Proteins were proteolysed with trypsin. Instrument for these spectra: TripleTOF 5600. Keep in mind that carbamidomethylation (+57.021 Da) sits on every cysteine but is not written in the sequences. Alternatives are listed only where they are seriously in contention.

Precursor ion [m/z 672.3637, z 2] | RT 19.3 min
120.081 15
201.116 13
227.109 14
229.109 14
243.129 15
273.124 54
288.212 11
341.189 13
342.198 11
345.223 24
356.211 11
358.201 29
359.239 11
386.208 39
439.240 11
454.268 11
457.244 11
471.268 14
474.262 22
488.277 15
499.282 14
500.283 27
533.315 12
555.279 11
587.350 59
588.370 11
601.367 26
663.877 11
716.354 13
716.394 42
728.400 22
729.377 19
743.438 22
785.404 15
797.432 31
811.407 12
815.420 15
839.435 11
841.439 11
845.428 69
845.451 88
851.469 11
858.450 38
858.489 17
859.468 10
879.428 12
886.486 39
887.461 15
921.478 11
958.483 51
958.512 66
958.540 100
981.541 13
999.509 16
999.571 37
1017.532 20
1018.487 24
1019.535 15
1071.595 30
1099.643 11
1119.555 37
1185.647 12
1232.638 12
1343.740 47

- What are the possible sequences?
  {"ASNILEDLEALR": "99%"}

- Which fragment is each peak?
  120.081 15 ?
201.116 13 ?
227.109 14 ?
229.109 14 ?
243.129 15 ?
273.124 54 b3
288.212 11 ?
341.189 13 ?
342.198 11 ?
345.223 24 ?
356.211 11 ?
358.201 29 ?
359.239 11 y3
386.208 39 b4
439.240 11 ?
454.268 11 ?
457.244 11 ?
471.268 14 ?
474.262 22 ?
488.277 15 y4
499.282 14 b5
500.283 27 ?
533.315 12 ?
555.279 11 ?
587.350 59 ?
588.370 11 ?
601.367 26 y5
663.877 11 ?
716.354 13 ?
716.394 42 y6
728.400 22 ?
729.377 19 ?
743.438 22 ?
785.404 15 ?
797.432 31 ?
811.407 12 ?
815.420 15 ?
839.435 11 ?
841.439 11 ?
845.428 69 y7
845.451 88 ?
851.469 11 ?
858.450 38 ?
858.489 17 ?
859.468 10 ?
879.428 12 ?
886.486 39 ?
887.461 15 ?
921.478 11 ?
958.483 51 ?
958.512 66 y8
958.540 100 ?
981.541 13 ?
999.509 16 ?
999.571 37 ?
1017.532 20 ?
1018.487 24 ?
1019.535 15 ?
1071.595 30 y9
1099.643 11 ?
1119.555 37 ?
1185.647 12 y10
1232.638 12 ?
1343.740 47 ?